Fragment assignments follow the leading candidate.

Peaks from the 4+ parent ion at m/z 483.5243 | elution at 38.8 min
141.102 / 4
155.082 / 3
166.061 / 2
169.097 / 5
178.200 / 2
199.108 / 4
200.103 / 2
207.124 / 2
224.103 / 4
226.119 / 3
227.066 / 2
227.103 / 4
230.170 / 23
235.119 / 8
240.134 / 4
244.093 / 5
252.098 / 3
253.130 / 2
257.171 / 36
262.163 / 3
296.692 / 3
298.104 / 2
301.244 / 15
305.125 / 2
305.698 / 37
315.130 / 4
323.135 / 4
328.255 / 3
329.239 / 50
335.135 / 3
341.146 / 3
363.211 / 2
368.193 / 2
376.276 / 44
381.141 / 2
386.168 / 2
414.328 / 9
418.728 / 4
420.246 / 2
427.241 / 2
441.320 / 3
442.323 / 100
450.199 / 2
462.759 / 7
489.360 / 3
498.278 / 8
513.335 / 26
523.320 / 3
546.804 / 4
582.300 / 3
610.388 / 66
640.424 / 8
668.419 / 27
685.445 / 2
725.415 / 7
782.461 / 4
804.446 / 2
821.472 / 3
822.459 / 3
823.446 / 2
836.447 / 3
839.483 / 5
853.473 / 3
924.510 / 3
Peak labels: 442.323 = b2, 610.388 = y3, 329.239 = b1, 376.276 = y1, 305.698 = y3^2+, 257.171 = y2^2+, 668.419 = b4, 513.335 = y2, 230.170 = intact tag, 301.244 = a1, 414.328 = a2, 235.119 = PH internal, 498.278 = y7^2+, 640.424 = a4, 725.415 = y4, 462.759 = y6^2+, 169.097 = PA internal, 244.093 = EN internal, 839.483 = b6, 323.135 = PEN-18 internal, 240.134 = PAA internal, 546.804 = y8^2+, 315.130 = AQD internal, 227.103 = PE internal, 141.102 = PA-28 internal, 782.461 = b5, 418.728 = y5-17^2+, 199.108 = PE-28 internal, 341.146 = PEN internal, 822.459 = b6-17, 226.119 = GPA internal, 821.472 = b6-18, 853.473 = y5, 155.082 = GP internal, 924.510 = y6, 836.447 = y5-17, 207.124 = PH-28 internal, 200.103 = AQ internal, 363.211 = y4^2+, 368.193 = PAAQ internal, 386.168 = AAQD internal, 427.241 = y5^2+
Candidates:
#1 [TMT6plex]-VIPENGPAAQDPHK[TMT6plex]: 0.99
Modifications: a TMT 6/10/11-plex tag on the N-terminus and a TMT 6/10/11-plex tag on K14; Theoretical neutral mass: 1930.0678 Da; Error: +0.1 ppm; Share of listed intensity explained: 91%; Protein: 2-oxoglutarate dehydrogenase complex component E1 (Ogdh, Q60597); Residues: 884-897

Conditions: The origin of the sample is Mus musculus. Protein digestion was performed with trypsin. Setup: Orbitrap Fusion Lumos, HCD.